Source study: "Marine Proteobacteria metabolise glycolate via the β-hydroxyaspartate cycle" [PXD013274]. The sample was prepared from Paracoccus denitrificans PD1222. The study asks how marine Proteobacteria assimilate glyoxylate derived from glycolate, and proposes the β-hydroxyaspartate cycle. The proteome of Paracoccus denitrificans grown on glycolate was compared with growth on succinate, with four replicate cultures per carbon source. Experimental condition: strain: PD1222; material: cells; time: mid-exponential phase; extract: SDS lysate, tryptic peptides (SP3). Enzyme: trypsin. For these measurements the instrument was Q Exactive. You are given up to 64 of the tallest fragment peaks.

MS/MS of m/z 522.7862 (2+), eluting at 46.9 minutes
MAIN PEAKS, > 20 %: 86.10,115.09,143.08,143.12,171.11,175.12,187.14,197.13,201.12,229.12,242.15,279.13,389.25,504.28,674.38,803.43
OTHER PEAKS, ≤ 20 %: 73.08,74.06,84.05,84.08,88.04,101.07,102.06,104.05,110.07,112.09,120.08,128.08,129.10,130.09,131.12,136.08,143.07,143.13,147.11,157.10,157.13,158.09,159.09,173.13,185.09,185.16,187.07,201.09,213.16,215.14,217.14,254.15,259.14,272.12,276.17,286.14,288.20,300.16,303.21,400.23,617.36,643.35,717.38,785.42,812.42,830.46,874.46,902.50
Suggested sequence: AAVEGIDLTR
Match confidence: 0.99
Elemental formula: C44H77N13O16; Intensity explained: 79%; Cleavages seen: 8 of 9; Protein: Aconitase (Pden_4567, A1BAT6); Taxon: Paracoccus denitrificans; Observed mass: 1043.558 Da; Order not shown by the fragments: none
Marked peaks: 175.12 = y1 +R, 276.17 = y2 +T, 389.25 = y3 +L, 504.28 = y4 +D, 617.36 = y5 +I, 674.38 = y6 +G, 803.43 = y7 +E, 902.50 = y8 +V, 143.08 = b2 +AA, 242.15 = b3 +V, 158.09 = y1-NH3, 259.14 = y2-NH3, 785.42 = y7-H2O, 115.09 = a2, 143.12 = int AV-CO, 171.11 = int AV, 187.07 = int EG, 187.14 = int LT-CO, 197.13 = int LT-H2O, 201.12 = int VE-CO, 215.14 = int LT, 229.12 = int VE, 286.14 = int VEG, 300.16 = int AVE, 74.06 = T immonium, 84.05 = E-H2O immonium, 86.10 = L/I immonium, 88.04 = D immonium, 102.06 = E immonium, 112.09 = R-NH3 immonium